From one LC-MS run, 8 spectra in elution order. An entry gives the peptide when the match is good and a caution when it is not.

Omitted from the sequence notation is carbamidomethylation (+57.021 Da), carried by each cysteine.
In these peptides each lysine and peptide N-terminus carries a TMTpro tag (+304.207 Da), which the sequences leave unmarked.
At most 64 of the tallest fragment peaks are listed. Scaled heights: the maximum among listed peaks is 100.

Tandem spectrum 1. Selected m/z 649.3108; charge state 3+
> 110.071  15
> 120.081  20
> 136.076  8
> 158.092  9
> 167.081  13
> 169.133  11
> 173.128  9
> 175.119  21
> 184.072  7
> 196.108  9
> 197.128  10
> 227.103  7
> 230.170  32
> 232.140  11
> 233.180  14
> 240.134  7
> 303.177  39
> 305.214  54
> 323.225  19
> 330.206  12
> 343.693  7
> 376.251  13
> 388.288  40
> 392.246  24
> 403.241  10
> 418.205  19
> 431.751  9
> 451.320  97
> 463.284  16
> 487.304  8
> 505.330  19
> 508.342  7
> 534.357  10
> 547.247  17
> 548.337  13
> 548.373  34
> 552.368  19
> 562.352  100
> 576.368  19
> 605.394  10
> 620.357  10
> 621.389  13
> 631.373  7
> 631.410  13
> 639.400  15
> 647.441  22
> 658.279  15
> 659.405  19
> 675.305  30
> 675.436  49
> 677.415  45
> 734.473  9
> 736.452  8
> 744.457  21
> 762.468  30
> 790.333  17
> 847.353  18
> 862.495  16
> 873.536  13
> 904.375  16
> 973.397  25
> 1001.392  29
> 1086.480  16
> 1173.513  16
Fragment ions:
175.119,y1 +R
232.140,y2 +G
303.177,y3 +A
418.205,y4 +D
547.247,y5 +E
675.305,y6 +Q
790.333,y7 +D
847.353,y8 +G
904.375,y9 +G
392.246,b1 +S
505.330,b2 +L
562.352,b3 +G
675.436,b4 +L
762.468,b5 +S
158.092,y1-NH3
658.279,y6-NH3
973.397,y10-H3PO4
1086.480,y11-H3PO4
1173.513,y12-H3PO4
744.457,b5-H2O
534.357,a3
647.441,a4
734.473,a5
305.214,cleaved tag
Top candidate: SLGLSLS(+79.97)GGDQEDAGR [0.99]
Molecular formula: C70[13C]7H130N21[15N]2O33P; Observed mass: 1944.911 Da

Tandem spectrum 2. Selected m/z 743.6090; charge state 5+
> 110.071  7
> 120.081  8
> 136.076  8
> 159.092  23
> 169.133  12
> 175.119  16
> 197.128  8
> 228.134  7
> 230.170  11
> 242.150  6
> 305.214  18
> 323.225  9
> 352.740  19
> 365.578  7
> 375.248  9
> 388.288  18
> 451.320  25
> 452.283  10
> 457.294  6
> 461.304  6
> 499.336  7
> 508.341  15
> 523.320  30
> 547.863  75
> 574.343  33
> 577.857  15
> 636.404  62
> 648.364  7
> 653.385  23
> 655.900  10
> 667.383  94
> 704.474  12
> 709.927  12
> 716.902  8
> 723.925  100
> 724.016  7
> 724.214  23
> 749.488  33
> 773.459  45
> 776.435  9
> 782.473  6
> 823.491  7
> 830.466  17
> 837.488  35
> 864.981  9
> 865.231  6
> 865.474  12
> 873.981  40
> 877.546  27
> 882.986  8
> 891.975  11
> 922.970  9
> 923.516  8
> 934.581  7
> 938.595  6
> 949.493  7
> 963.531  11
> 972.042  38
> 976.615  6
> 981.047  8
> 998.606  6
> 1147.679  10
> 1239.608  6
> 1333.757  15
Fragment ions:
175.119,y1 +R
704.474,y3 +PK
352.740,y3++
922.970,y14++
457.294,b5++
1147.679,b7 +YA
574.343,b7++
1333.757,b8 +W
667.383,b8++
723.925,b9++ +I
773.459,b10++ +V
837.488,b11++ +Q
998.606,y7-H3PO4
577.857,y8-H3PO4++
716.902,y10-H3PO4++
830.466,y13-H3PO4++
873.981,y14-H3PO4++
923.516,y15-H3PO4++
972.042,y16-H3PO4++
724.016,precursor-H3PO4^5
169.133,internal PV-CO
197.128,internal PV
228.134,internal VQ
136.076,Imm-Y
159.092,Imm-W
305.214,cleaved tag
724.214,precursor-H3PO4^5 isotope
Top candidate: LIRPEYAWIVQPVSGAVYDRPGAS(+79.97)PKR [0.99]
Molecular formula: C155[13C]14H268N41[15N]4O46P; Observed mass: 3713.009 Da

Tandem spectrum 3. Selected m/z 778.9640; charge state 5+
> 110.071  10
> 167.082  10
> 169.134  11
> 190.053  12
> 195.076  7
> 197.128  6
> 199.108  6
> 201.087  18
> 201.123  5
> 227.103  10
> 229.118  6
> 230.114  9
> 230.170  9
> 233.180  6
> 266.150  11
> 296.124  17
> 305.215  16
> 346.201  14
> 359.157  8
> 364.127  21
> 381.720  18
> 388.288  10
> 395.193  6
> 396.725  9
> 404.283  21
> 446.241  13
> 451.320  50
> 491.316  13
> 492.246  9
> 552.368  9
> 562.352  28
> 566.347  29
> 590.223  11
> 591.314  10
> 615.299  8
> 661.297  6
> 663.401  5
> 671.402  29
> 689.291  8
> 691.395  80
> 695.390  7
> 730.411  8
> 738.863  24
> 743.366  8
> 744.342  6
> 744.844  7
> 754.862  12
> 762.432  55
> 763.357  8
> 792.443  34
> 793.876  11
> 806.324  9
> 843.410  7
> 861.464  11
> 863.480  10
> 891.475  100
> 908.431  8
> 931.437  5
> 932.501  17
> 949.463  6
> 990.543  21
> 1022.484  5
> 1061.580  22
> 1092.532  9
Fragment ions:
451.320,y1 +K
566.347,y2 +D
695.390,y3 +E
792.443,y4 +P
396.725,y4++
404.283,b1 +V
491.316,b2 +S
562.352,b3 +A
691.395,b4 +E
762.432,b5 +A
891.475,b6 +E
990.543,b7 +V
1061.580,b8 +A
861.464,y5-H3PO4
932.501,y6-H3PO4
1092.532,y7-H3PO4
615.299,y8-H3PO4++
744.342,y10-H3PO4++
793.876,y11-H3PO4++
843.410,y12-H3PO4++
1022.484,y15-H3PO4++
663.401,a4
863.480,a6
169.134,internal PV-CO
197.128,internal PV
199.108,internal PE-CO
201.087,internal AE
201.123,internal VT
227.103,internal PE
229.118,internal EV
230.114,internal TQ
359.157,internal TQE
364.127,internal PVS(+79.97)
590.223,internal PVS(+79.97)PE
689.291,internal PVS(+79.97)PEV
110.071,Imm-H
305.215,cleaved tag
744.844,y10-H3PO4++ isotope
Top candidate: VSAEAEVAPVS(+79.97)PEVTQEVVEEHCAS(+79.97)PEDK [0.95]
Molecular formula: C147[13C]14H260N36[15N]4O64P2S; Observed mass: 3889.784 Da

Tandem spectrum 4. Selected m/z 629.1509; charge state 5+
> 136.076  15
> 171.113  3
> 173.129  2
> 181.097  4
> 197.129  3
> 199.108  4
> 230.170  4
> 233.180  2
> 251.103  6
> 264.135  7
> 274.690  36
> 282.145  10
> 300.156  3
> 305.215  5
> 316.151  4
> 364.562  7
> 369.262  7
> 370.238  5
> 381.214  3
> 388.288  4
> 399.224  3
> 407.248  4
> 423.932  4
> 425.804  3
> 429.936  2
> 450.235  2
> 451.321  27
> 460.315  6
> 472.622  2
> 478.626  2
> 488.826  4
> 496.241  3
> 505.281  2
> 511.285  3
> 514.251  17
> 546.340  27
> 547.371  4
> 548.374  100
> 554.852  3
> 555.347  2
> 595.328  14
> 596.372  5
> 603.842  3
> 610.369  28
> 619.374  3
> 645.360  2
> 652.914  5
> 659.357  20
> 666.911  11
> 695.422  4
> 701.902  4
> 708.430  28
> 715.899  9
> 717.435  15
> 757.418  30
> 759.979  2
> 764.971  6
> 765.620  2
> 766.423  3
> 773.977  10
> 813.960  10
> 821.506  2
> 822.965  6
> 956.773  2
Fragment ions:
451.321,y1 +K
548.374,y2 +P
274.690,y2++
821.506,y5 +SSV
369.262,b1++ +K
425.804,b2++ +L
595.328,b5++ +S(+79.97)GD
659.357,b6++ +Q
715.899,b7++ +I
766.423,b8++ +T
822.965,b9++ +L
460.315,b3-H3PO4++
488.826,b4-H3PO4++
546.340,b5-H3PO4++
610.369,b6-H3PO4++
666.911,b7-H3PO4++
757.418,b8-H2O++
773.977,b9-H3PO4++
813.960,b9-H2O++
171.113,internal PT-CO
181.097,internal PT-H2O
197.129,internal VP
199.108,internal PT
251.103,internal YS
282.145,internal PTT-H2O
300.156,internal PTT
316.151,internal TVD
399.224,internal PTTV
514.251,internal PTTVD
136.076,Imm-Y
305.215,cleaved tag
Top candidate: KLS(+79.97)GDQITLPTTVDYSSVPK [0.99]
Molecular formula: C119[13C]21H233N26[15N]6O45P; Observed mass: 3140.718 Da

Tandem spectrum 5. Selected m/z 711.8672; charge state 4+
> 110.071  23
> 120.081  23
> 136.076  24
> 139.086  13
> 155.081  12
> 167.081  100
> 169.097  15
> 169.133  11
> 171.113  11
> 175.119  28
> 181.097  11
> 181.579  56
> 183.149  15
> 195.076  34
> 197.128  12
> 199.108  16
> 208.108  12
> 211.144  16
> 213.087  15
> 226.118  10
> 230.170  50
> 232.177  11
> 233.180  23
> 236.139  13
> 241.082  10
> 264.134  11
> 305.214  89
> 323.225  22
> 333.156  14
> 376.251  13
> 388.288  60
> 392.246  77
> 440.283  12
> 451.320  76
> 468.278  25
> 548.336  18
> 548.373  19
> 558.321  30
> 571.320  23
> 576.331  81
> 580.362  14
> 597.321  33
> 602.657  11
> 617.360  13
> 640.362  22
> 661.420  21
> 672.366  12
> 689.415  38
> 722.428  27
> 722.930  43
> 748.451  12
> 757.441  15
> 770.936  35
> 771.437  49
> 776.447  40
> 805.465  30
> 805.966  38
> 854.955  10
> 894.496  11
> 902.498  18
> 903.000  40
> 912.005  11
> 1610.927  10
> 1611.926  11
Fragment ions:
175.119,y1 +R
181.097,y3++ +GE
571.320,y5 +PL
672.366,y6 +T
617.360,y8++ +EK
722.428,y10++ +PL
392.246,b1 +S
576.331,b3 +PS
689.415,b4 +L
776.447,b5 +S
805.465,y12-H3PO4++
558.321,b3-H2O
548.336,a3
661.420,a4
748.451,a5
305.214,cleaved tag
722.930,y10++ isotope
805.966,y12-H3PO4++ isotope
Top candidate: SPSLSPS(+79.97)PPS(+79.97)PLEKTPLGER [0.98]
Molecular formula: C107[13C]14H202N26[15N]4O43P2; Observed mass: 2843.440 Da

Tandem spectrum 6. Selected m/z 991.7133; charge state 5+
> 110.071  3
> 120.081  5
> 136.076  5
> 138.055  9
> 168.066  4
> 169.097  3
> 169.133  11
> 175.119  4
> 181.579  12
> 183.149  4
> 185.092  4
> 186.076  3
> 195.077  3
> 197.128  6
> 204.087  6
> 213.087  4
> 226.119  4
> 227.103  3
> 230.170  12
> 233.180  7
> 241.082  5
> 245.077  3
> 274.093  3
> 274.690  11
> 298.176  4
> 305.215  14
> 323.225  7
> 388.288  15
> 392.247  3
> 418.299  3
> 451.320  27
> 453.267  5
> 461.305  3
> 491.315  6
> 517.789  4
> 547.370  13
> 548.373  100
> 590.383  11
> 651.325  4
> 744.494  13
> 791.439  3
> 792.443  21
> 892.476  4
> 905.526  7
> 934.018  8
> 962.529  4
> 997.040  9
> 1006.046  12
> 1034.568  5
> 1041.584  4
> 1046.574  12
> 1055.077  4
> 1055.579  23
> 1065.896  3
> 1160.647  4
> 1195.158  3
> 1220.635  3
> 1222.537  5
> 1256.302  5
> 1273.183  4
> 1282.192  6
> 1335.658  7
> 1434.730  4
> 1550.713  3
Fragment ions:
451.320,y1 +K
548.373,y2 +P
274.690,y2++
744.494,y4 +PV
392.247,b1 +S
491.315,b2 +V
590.383,b3 +V
792.443,b5 +SD
905.526,b6 +L
1034.568,b7 +E
1220.635,b9 +AD
1335.658,b10 +D
1434.730,b11 +V
934.018,b12++ +K
962.529,b13++ +G
1006.046,b14++ +S
1055.579,b15++ +V
1160.647,b17++ +PL
997.040,b14-H2O++
1046.574,b15-H2O++
1195.158,b18-H2O++
1282.192,b20-H3PO4++
169.097,internal PA
169.133,internal VP-CO
185.092,internal PD-CO
197.128,internal VP
213.087,internal PD
245.077,internal DE
298.176,internal PLS
651.325,internal PPATHF
110.071,Imm-H
120.081,Imm-F
305.215,cleaved tag
Top candidate: SVVSDLEADDVKGSVPLSSS(+79.97)PPATHFPDETEITNPVPK [0.35]; alternatively SVVSDLEADDVKGSVPLS(+79.97)SSPPATHFPDETEITNPVPK [0.30]; alternatively SVVSDLEADDVKGS(+79.97)VPLSSSPPATHFPDETEITNPVPK [0.10]; alternatively SVVSDLEADDVKGSVPLSS(+79.97)SPPATHFPDETEITNPVPK [0.10]
Observed mass: 4953.530 Da

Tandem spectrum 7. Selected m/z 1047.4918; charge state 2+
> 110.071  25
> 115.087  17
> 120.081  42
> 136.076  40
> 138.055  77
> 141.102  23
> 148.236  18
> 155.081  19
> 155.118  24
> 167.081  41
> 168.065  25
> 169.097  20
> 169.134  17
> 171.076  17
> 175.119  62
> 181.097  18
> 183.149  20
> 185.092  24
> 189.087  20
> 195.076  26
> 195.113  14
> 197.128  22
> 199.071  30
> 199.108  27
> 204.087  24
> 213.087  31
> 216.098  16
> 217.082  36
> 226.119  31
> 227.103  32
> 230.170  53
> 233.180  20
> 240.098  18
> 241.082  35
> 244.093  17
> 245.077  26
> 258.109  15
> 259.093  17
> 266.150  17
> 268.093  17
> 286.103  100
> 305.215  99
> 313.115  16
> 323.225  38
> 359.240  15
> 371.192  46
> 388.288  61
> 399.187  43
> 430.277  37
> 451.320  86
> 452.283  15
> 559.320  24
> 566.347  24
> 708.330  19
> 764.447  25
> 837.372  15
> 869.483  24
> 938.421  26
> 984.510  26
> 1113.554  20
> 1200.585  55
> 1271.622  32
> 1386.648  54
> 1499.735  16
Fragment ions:
175.119,y1 +R
359.240,y3 +AL
430.277,y4 +A
559.320,y5 +E
452.283,b1 +F
120.081,Imm-F
136.076,Imm-Y
305.215,cleaved tag
Top candidate: FY(+79.97)EFS(+79.97)QRLEAALR [0.90]
Molecular formula: C83[13C]7H139N21[15N]2O30P2; Observed mass: 2092.969 Da

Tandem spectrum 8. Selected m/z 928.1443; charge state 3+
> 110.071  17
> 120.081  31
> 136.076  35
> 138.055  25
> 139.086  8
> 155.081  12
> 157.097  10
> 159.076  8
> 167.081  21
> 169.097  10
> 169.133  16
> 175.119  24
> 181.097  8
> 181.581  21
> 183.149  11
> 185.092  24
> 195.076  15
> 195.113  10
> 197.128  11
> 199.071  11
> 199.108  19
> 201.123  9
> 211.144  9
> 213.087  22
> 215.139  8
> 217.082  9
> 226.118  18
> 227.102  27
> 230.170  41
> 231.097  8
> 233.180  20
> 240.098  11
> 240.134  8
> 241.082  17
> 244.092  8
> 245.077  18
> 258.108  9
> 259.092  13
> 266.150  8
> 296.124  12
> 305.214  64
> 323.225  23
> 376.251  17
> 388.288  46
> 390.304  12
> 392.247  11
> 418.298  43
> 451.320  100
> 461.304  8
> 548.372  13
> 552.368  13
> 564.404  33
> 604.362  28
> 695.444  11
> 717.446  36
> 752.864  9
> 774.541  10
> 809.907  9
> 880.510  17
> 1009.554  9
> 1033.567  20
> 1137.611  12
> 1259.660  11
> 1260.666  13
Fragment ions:
451.320,y1 +K
564.404,y2 +L
774.541,y4 +PL
376.251,b1 +A
604.362,b3 +ID
717.446,b4 +I
880.510,b5 +Y
1009.554,b6 +E
1137.611,b7 +Q
136.076,Imm-Y
305.214,cleaved tag
Top candidate: AIDIYEQVGTNAM(+15.99)DS(+79.97)PLLK [0.90]; alternatively AIDIYEQVGT(+79.97)NAM(+15.99)DSPLLK [0.10]
Molecular formula: C107[13C]14H199N24[15N]4O41PS; Observed mass: 2781.411 Da

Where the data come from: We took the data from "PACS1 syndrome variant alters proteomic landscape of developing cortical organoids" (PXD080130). Species of origin: Homo sapiens. Sample details: material: cortical organoids. Protease used: trypsin. Instrument: Orbitrap Fusion Lumos; fragmentation: HCD.